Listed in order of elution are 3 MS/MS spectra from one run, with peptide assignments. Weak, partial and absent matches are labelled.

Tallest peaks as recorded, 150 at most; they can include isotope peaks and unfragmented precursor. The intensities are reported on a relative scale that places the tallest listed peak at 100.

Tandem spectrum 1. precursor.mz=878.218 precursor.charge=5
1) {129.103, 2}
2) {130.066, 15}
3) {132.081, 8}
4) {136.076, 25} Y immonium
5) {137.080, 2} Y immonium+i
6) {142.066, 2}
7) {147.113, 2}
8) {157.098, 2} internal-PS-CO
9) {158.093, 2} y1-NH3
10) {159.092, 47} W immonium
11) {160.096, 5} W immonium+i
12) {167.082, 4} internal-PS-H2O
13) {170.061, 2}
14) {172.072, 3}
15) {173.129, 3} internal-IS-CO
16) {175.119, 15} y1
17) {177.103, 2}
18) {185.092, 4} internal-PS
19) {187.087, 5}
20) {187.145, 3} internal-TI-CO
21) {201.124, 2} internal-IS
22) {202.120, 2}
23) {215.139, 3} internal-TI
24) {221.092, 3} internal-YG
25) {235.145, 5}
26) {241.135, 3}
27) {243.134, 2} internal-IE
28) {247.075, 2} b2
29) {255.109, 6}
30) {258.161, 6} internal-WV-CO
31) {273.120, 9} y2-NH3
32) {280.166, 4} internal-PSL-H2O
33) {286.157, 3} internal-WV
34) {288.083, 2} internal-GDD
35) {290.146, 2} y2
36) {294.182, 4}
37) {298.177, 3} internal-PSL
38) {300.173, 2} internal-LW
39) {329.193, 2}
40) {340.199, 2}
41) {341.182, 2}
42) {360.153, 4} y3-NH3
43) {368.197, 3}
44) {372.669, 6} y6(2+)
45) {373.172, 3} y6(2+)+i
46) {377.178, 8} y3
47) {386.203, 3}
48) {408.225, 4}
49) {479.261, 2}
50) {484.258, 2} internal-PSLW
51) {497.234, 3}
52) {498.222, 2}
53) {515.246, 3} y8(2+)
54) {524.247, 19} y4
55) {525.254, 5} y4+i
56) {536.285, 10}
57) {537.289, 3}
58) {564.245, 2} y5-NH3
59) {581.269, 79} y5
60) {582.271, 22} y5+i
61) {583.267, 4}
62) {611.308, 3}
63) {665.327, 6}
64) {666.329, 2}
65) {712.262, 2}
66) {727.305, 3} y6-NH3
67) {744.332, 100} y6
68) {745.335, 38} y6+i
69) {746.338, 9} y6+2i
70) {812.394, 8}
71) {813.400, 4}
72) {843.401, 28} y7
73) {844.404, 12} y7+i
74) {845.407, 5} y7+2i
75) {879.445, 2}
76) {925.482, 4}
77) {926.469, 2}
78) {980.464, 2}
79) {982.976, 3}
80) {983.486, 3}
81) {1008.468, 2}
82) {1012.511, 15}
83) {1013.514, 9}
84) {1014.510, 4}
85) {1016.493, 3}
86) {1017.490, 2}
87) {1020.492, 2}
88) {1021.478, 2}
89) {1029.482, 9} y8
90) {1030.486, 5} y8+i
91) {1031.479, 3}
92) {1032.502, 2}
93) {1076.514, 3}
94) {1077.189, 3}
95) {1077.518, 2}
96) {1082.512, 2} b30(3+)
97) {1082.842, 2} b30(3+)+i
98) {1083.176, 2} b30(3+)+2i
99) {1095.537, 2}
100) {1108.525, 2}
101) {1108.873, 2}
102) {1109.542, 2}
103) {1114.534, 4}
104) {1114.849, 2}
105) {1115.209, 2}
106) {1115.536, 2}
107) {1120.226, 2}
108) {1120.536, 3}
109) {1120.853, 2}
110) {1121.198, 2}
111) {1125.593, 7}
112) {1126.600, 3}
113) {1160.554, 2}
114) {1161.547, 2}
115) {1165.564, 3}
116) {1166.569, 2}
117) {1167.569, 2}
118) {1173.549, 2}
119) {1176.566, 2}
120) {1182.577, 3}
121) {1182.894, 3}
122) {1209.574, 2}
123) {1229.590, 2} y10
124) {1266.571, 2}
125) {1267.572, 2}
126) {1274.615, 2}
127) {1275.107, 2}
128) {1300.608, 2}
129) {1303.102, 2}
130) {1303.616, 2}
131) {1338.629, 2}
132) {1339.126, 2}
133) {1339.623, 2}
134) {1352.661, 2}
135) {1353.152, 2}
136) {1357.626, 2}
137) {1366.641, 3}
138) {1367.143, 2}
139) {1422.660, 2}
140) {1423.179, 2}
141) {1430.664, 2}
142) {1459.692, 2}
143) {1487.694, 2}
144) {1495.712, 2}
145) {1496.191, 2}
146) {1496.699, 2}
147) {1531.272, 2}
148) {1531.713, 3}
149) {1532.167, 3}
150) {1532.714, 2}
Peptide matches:
1) MDAQEHKISLFEGANFKGN(+0.98)TIEIQGDDAPSLWVYGFSDR 0.25
2) MDAQEHKISLFEGAN(+0.98)FKGNTIEIQGDDAPSLWVYGFSDR 0.20
3) MDAQ(+0.98)EHKISLFEGANFKGNTIEIQGDDAPSLWVYGFSDR 0.15
4) MDAQEHKISLFEGANFKGNTIEIQ(+0.98)GDDAPSLWVYGFSDR 0.15

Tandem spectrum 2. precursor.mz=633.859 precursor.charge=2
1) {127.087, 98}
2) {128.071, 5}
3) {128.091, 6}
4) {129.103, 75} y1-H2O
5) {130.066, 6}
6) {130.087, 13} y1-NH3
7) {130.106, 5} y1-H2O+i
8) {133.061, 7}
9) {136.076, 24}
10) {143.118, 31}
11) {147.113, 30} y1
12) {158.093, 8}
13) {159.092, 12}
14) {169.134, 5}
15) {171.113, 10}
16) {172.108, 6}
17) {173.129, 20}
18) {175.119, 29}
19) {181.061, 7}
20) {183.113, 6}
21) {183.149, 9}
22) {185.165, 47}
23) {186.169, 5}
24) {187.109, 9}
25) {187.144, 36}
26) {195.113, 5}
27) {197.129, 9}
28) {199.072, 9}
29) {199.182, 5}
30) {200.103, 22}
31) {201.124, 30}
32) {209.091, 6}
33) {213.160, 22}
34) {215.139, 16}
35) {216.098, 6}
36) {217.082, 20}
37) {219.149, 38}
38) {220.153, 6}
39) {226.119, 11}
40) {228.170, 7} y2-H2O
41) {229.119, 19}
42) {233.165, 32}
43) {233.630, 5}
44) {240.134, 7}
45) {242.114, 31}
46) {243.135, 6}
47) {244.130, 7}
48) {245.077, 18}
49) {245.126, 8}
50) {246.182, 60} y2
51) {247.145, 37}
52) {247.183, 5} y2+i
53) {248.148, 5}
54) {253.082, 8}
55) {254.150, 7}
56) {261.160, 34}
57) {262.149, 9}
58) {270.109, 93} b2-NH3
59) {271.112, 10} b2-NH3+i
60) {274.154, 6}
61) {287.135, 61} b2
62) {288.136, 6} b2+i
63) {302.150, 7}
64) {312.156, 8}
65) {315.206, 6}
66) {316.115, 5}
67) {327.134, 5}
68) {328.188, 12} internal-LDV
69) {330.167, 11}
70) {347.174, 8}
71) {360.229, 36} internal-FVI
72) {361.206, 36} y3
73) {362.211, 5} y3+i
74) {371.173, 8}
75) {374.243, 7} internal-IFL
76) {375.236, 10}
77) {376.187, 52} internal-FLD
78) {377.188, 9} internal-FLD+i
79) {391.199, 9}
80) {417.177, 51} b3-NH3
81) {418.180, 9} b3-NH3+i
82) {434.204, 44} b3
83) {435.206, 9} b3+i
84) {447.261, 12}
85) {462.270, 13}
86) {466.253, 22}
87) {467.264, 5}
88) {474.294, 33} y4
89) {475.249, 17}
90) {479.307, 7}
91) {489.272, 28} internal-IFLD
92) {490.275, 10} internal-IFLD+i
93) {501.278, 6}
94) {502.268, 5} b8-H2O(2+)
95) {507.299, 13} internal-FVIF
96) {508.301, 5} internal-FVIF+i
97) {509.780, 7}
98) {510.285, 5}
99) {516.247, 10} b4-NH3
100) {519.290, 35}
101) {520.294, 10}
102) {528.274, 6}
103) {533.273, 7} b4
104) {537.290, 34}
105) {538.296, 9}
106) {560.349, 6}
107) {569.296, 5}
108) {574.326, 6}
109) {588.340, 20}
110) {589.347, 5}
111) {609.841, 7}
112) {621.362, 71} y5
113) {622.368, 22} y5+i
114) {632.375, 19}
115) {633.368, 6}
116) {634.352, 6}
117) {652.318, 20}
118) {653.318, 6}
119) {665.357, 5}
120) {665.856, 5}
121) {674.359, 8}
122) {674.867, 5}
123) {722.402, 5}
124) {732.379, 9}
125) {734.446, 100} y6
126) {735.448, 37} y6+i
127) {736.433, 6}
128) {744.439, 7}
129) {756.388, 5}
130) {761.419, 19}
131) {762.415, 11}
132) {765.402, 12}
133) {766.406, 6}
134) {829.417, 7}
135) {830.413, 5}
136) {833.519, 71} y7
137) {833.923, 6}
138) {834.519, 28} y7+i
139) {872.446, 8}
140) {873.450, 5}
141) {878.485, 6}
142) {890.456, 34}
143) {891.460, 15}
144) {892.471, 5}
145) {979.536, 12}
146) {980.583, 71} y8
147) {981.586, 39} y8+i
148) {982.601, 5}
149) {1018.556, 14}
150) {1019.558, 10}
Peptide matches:
1) DK(+43.01)FVIFLDVK 0.85
2) (+43.01)-DKFVIFLDVK 0.05

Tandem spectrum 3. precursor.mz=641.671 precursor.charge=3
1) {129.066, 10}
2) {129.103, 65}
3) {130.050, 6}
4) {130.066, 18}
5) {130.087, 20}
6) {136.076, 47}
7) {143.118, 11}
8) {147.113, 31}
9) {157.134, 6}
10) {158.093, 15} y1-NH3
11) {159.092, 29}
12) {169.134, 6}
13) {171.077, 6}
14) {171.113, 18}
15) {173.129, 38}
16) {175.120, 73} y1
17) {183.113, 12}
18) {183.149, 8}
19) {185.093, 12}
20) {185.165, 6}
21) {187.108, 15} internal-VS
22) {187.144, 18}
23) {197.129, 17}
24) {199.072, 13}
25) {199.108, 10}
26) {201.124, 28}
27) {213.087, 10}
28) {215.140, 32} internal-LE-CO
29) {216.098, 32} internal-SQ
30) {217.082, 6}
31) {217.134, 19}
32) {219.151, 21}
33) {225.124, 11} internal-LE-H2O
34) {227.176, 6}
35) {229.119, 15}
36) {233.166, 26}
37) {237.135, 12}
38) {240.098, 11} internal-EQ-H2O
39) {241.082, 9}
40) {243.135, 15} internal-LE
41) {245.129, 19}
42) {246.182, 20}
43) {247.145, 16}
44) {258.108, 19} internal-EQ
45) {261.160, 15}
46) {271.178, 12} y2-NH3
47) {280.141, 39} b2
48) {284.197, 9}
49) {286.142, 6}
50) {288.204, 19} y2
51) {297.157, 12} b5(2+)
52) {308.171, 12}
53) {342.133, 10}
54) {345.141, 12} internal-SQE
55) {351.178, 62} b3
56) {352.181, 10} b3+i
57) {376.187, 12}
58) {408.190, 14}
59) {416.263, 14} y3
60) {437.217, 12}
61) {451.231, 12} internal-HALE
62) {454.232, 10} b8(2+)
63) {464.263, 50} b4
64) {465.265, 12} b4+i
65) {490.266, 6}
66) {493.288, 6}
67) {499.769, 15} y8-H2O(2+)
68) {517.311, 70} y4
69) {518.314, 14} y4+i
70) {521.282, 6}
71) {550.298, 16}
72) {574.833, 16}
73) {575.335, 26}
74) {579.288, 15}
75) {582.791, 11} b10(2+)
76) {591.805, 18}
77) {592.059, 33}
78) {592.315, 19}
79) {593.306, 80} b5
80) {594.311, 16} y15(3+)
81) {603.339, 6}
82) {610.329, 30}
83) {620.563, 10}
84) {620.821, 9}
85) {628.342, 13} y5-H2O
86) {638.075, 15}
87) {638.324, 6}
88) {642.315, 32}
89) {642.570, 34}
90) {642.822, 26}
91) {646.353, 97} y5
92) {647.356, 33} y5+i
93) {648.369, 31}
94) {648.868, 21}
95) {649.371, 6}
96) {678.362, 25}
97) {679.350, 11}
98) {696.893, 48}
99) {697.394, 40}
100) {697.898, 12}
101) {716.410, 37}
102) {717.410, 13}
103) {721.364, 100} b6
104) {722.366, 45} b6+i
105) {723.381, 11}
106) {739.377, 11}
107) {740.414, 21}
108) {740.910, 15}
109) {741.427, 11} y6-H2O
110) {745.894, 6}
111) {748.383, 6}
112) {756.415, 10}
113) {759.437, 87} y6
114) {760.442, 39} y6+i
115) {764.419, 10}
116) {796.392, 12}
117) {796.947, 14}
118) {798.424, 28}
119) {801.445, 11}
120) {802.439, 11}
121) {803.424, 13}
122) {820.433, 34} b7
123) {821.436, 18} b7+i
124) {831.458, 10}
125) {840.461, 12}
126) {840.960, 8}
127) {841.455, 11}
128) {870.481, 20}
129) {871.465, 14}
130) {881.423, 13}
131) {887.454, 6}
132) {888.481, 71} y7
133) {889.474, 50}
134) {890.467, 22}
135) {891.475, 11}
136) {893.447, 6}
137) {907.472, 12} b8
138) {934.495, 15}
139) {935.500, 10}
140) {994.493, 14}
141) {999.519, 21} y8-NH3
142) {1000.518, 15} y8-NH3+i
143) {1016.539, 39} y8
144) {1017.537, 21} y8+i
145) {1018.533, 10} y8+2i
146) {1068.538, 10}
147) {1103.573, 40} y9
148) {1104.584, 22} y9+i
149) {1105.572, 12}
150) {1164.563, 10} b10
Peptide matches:
1) (+43.01)-VHALEQVSQELETQLR 0.90

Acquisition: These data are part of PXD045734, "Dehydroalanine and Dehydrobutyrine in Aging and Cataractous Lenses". Derived from Homo sapiens. Sample details: material: lens fiber cells; extract: urea-soluble fraction. Enzymatic digestion was performed using trypsin. Spectra were recorded on Q Exactive using HCD fragmentation.